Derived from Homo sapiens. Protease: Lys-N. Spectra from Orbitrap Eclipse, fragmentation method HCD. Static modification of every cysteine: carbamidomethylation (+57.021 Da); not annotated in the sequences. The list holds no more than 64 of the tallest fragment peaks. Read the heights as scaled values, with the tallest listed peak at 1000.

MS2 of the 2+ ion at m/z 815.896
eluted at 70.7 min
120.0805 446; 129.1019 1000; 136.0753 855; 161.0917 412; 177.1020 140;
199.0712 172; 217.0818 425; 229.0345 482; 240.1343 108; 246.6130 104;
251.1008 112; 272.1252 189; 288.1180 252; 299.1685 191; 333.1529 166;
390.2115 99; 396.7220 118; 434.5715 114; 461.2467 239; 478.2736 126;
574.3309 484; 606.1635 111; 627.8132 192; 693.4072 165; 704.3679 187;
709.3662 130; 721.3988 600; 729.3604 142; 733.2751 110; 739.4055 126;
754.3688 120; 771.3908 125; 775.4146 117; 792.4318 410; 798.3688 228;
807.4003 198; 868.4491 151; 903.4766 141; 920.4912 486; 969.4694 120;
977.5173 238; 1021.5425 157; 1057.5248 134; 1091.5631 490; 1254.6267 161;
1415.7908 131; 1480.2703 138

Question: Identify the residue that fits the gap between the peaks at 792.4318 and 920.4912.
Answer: The interval measures 128.0594 and matches glutamine (Q), residue mass 128.0586.

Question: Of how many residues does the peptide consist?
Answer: It contains 15 residues.

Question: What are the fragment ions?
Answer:
120.0805: immonium F
136.0753: immonium Y
161.0917: y2
199.0712: int(SE-H2O)
217.0818: int(SE)
251.1008: int(YS)
272.1252: y3-H2O
288.1180: int(SEA)
299.1685: int(NAL)
333.1529: int(FNA)
390.2115: b3
396.7220: b7++
461.2467: b4
574.3309: b5
627.8132: b11++
693.4072: a6
704.3679: b6-NH3
721.3988: b6
775.4146: b7-NH3
792.4318: b7
903.4766: b8-NH3
920.4912: b8
977.5173: b9
1091.5631: b10
1254.6267: b11

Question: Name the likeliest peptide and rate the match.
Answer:
#1 KFNALFAQGNYSEAA | 0.99

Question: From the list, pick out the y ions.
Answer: y2.

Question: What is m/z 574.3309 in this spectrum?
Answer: The m/z 574.3309 peak is b5, meaning the first 5 residues (KFNAL), charge 1+.

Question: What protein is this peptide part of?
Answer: Clathrin heavy chain 1 (CLTC, Q00610), residues 367 to 381.